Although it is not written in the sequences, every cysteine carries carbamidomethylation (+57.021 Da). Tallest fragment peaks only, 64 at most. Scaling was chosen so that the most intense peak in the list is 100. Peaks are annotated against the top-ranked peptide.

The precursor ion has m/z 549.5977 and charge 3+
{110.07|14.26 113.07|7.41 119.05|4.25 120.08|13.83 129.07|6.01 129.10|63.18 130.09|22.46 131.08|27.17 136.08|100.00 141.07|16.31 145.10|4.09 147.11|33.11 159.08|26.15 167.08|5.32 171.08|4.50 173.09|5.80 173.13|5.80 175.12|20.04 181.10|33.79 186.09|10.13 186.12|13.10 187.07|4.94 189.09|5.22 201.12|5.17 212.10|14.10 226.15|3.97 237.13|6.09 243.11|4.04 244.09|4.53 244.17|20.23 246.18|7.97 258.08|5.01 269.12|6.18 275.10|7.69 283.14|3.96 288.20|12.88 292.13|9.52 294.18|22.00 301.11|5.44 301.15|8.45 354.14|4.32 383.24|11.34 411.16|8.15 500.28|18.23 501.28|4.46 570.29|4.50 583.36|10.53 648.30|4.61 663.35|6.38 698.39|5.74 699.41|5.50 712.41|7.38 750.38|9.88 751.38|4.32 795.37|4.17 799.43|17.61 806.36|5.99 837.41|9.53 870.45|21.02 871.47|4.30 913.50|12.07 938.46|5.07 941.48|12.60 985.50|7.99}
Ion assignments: y1 (147.11), y2 (246.18), y3 (383.24), y5 (583.36), y6 (712.41), y7 (799.43), y9 (985.50), b2 (292.13), y1-H2O (129.10), y1-NH3 (130.09), b2-NH3 (275.10), int(GGA) (186.09), int(QGG) (243.11), int(GAD) (244.09), int(GGAD) (301.11), immonium H (110.07), immonium Y (136.08)
Plausible peptides:
#1 YQGGAGGADASESLHVK [confident]
Modified residues: none
Theoretical neutral mass: 1645.7696 Da
Intensity explained: 42%
Backbone bonds with an ion: 8 of 16
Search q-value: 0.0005
Observed mass: 1645.771 Da
Residues whose order the peaks leave open: Y1-Q2, G3-A8, D9-A10, S13-L14

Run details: The digestion used trypsin. Instrument = Q Exactive.